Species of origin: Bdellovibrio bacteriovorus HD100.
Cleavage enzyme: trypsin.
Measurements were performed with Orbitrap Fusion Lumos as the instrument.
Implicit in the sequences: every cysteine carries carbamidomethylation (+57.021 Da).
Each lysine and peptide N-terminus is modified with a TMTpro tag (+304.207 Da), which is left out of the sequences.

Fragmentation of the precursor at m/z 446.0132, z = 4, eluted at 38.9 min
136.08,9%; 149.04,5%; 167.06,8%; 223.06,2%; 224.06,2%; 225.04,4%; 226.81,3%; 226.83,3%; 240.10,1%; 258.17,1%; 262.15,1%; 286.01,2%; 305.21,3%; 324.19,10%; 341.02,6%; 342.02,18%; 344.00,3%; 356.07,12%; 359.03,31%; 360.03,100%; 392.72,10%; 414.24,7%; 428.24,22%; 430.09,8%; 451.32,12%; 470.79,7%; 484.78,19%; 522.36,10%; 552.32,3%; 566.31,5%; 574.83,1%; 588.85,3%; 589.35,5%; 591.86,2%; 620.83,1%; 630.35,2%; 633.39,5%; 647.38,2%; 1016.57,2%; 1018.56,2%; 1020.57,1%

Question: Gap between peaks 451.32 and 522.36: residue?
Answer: Gap 71.04: alanine (A), residue mass 71.04.

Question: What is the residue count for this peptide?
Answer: Length: 10 residues.

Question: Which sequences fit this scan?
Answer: RADHALYQAK, probability 99%

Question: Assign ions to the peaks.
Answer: 451.32 -> y1, 522.36 -> y2, 647.38 -> b3, 324.19 -> b3++, 392.72 -> b4++, 262.15 -> b4+++, 428.24 -> b5++, 484.78 -> b6++, 566.31 -> b7++, 630.35 -> b8++, 633.39 -> y3-NH3, 258.17 -> b2-NH3++, 136.08 -> imm Y, 305.21 -> cleaved tag

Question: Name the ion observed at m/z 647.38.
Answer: The peak at m/z 647.38 is b3: the first 3 residues (RAD), charge 1+.

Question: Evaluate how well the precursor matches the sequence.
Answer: A theoretical m/z of 446.0133 puts the error at -0.2 ppm.